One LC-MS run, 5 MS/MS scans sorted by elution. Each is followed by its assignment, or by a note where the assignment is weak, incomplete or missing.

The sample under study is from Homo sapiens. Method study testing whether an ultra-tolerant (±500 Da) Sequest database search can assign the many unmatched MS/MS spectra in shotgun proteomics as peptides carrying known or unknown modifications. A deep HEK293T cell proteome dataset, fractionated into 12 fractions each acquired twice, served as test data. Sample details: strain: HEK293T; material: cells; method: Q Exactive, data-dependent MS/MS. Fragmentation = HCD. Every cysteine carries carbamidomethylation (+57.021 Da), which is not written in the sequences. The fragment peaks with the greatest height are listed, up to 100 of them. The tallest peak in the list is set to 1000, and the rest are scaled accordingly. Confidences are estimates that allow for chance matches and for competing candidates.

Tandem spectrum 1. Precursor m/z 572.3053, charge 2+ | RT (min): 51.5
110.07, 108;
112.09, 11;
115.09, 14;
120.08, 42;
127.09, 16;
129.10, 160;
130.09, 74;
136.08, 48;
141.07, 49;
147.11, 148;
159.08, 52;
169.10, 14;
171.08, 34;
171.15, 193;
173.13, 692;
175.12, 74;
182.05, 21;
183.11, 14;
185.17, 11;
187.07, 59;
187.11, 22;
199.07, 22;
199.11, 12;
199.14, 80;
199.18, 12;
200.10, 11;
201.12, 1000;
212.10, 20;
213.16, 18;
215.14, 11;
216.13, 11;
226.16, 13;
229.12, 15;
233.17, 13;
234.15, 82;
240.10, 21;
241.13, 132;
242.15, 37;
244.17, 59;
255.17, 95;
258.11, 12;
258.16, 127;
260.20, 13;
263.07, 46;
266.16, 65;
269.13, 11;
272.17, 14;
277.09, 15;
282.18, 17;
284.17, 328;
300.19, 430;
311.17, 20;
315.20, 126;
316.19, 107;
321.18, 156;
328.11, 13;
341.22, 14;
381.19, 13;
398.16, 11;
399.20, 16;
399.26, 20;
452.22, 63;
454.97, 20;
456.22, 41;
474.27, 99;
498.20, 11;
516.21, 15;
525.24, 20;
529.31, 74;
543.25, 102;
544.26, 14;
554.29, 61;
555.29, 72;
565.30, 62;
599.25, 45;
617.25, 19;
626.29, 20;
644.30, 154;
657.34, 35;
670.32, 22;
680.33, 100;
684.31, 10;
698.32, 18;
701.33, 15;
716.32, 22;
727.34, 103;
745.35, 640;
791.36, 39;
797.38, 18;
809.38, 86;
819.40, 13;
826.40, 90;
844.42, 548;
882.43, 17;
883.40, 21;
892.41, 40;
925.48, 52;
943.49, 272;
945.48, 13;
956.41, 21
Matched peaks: {"y1 +K": 147.11, "y2 +H": 284.17, "y3 +D": 399.20, "y4 +G": 456.22, "y5 +S": 543.25, "y6 +T": 644.30, "y7 +T": 745.35, "y8 +V": 844.42, "y9 +V": 943.49, "b2 +SL": 201.12, "b3 +V": 300.19, "b4 +V": 399.26, "y1-H2O": 129.10, "y1-NH3": 130.09, "y2-H2O": 266.16, "y3-H2O": 381.19, "y5-H2O": 525.24, "y6-H2O": 626.29, "y7-H2O": 727.34, "y8-H2O": 826.40, "y9-H2O": 925.48, "b2-H2O": 183.11, "b3-H2O": 282.18, "a2": 173.13, "VV-CO internal": 171.15, "LV-CO internal": 185.17, "VV internal": 199.14, "LV internal": 213.16, "imm. H": 110.07}
Putative IDs:
1) SLVVTTSGDHK, probability 99%
Chemical formula: C48H82N14O18
Explained intensity: 66%
Measured neutral mass: 1142.596 Da
Residues whose order the peaks leave open: S1-L2

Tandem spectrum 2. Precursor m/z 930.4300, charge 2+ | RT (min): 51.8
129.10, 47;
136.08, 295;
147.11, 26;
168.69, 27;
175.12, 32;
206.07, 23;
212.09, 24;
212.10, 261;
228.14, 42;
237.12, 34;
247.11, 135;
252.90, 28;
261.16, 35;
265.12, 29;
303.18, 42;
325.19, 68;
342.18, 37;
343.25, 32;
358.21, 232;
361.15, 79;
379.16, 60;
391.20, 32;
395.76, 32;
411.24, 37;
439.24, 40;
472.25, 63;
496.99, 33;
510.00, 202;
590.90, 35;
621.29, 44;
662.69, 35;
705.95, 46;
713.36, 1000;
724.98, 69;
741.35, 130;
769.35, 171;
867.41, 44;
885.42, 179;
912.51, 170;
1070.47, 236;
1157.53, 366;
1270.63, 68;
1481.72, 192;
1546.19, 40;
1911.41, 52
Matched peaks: {"y1 +K": 147.11, "y2 +N": 261.16, "y3 +P": 358.21, "y4 +N": 472.25, "y7 +PGS": 713.36, "y9 +GD": 885.42, "y11 +GQ": 1070.47, "y12 +S": 1157.53, "y15 +PNL": 1481.72, "y15++": 741.35, "b2 +YT": 265.12, "b3 +N": 379.16, "y1-H2O": 129.10, "y9-H2O": 867.41, "b2-H2O": 247.11, "b3-H2O": 361.15, "a2": 237.12, "NP internal": 212.10, "NL internal": 228.14, "PNL internal": 325.19, "imm. Y": 136.08}
Putative IDs:
1) YTNPNLSGQGDPGSNPNK, probability 99%
Chemical formula: C77H118N24O30
Explained intensity: 72%
Measured neutral mass: 1858.845 Da
Residues whose order the peaks leave open: Y1-T2, P4-L6, G8-Q9, G10-D11, P12-S14

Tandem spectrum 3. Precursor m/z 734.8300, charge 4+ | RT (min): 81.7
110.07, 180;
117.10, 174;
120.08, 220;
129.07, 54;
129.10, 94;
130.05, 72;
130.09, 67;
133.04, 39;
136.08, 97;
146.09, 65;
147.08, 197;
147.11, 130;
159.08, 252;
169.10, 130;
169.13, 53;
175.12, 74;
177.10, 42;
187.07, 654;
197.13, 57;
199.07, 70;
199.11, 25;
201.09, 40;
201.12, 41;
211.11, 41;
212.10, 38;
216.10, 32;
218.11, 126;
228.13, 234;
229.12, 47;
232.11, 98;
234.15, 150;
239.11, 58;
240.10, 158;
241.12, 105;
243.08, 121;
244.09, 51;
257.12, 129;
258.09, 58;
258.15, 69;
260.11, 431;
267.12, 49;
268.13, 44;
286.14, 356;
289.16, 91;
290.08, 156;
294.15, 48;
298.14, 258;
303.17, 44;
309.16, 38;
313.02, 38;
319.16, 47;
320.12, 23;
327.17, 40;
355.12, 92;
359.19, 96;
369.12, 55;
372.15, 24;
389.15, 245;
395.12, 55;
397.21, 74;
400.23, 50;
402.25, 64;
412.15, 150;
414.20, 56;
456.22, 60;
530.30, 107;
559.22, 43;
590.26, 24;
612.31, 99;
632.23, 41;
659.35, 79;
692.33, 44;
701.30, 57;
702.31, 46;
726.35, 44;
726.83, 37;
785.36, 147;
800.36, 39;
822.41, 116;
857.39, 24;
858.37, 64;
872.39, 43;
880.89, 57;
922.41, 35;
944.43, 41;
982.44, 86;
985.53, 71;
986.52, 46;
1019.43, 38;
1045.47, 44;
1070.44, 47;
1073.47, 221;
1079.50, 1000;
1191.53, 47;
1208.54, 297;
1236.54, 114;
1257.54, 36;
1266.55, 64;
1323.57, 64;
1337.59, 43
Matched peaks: {"y1 +Q": 147.08, "y2 +A": 218.11, "y3 +T": 319.16, "y4 +H": 456.22, "y8": 785.36, "y9 +H": 922.41, "y12 +TEN": 1266.55, "y13 +A": 1337.59, "y17++": 880.89, "b2 +DA": 187.07, "b3 +V": 286.14, "b4 +Q": 414.20, "y1-H2O": 129.07, "y1-NH3": 130.05, "y2-NH3": 201.09, "y10-NH3": 1019.43, "b3-H2O": 268.13, "a2": 159.08, "a3": 258.15, "GTG internal": 216.10, "DGF internal": 320.12, "QQD internal": 372.15, "imm. H": 110.07, "imm. F": 120.08}
Putative IDs:
1) DAVQQDGFNSLNTAHATENHGTGNHTAQ picked at isotope +1, probability 65%
2) DAVQQDGFN[Deamidated]SLNTAHATENHGTGNHTAQ, probability 15%
3) DAVQQ[Deamidated]DGFNSLNTAHATENHGTGNHTAQ, probability 5%
Measured neutral mass: 2935.291 Da (M+1 peak)

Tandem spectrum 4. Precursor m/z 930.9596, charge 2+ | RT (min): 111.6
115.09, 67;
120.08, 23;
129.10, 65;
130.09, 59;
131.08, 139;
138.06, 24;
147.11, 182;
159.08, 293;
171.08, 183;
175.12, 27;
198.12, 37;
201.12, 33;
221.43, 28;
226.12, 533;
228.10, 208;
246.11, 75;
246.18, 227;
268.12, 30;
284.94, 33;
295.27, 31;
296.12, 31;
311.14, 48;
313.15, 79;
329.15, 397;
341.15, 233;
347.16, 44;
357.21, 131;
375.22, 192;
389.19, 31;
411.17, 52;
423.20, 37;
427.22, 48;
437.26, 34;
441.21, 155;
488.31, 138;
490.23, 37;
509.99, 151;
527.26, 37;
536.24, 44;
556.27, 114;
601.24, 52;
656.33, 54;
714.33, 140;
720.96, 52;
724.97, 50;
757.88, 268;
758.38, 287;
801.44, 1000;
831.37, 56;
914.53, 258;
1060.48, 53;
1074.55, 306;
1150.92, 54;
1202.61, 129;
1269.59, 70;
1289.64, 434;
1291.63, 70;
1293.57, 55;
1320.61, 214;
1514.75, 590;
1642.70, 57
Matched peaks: {"y1 +K": 147.11, "y2 +V": 246.18, "y3 +E": 375.22, "y4 +I": 488.31, "y7 +PSE": 801.44, "y8 +L": 914.53, "y9 +C": 1074.55, "y10 +Q": 1202.61, "y11 +S": 1289.64, "y13 +PQ": 1514.75, "y13++": 757.88, "b2 +SA": 159.08, "b3 +S": 246.11, "b4 +T": 347.16, "b10": 1060.48, "y1-H2O": 129.10, "y1-NH3": 130.09, "y3-H2O": 357.21, "b3-H2O": 228.10, "b4-H2O": 329.15, "a2": 131.08, "PQ-CO internal": 198.12, "PQ internal": 226.12, "PQS internal": 313.15, "LPSE internal": 427.22, "PQSQ internal": 441.21, "PQSQC internal": 601.24, "y13++ 13C": 758.38}
Putative IDs:
1) SASTPQSQCLPSEIEVK, probability 99%
Chemical formula: C77H129N21O30S
Explained intensity: 74%
Measured neutral mass: 1859.905 Da
Residues whose order the peaks leave open: S1-A2, P5-Q6, P11-E13

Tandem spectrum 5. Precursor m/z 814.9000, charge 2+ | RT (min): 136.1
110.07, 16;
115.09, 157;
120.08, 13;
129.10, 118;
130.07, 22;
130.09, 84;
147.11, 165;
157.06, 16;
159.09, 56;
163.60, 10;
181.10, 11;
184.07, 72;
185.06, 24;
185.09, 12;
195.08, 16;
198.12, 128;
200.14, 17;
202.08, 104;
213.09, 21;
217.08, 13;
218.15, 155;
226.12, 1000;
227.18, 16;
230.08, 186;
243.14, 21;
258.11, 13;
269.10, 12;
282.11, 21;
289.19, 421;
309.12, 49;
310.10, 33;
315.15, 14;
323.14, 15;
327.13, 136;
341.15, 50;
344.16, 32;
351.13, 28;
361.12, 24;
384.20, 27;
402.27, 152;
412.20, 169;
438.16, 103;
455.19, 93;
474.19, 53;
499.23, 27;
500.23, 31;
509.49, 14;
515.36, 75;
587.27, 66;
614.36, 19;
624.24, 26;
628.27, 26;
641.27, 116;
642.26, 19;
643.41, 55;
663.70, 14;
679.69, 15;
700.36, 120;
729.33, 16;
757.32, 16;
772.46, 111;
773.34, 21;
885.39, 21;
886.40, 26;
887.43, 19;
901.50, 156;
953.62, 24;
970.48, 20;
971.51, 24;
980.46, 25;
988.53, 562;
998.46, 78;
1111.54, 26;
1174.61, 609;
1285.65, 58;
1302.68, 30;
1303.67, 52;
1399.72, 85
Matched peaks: {"y1 +K": 147.11, "y2 +A": 218.15, "y3 +A": 289.19, "y4 +I": 402.27, "y5 +L": 515.36, "y6 +Q": 643.41, "y7 +E": 772.46, "y8 +E": 901.50, "y9 +S": 988.53, "y10 +W": 1174.61, "y12 +PQ": 1399.72, "y12++": 700.36, "b2 +ND": 230.08, "b3 +P": 327.13, "b4 +Q": 455.19, "b5 +W": 641.27, "y1-H2O": 129.10, "y1-NH3": 130.09, "y2-H2O": 200.14, "y9-NH3": 971.51, "y11-NH3": 1285.65, "b3-H2O": 309.12, "b3-NH3": 310.10, "b4-NH3": 438.16, "b5-NH3": 624.24, "a2": 202.08, "DP-CO internal": 185.09, "PQ-CO internal": 198.12, "DP internal": 213.09, "SE internal": 217.08, "PQ internal": 226.12, "LI internal": 227.18, "EQ internal": 258.11, "QW internal": 315.15, "DPQ internal": 341.15, "PQW internal": 412.20, "PQWS internal": 499.23, "EEQL internal": 500.23, "PQWSE internal": 628.27, "PQWSEE internal": 757.32, "imm. W": 159.09}
Putative IDs:
1) NDPQWSEEQLIAAK, probability 99%
Chemical formula: C71H109N19O25
Explained intensity: 83%
Measured neutral mass: 1627.785 Da
Residues whose order the peaks leave open: N1-D2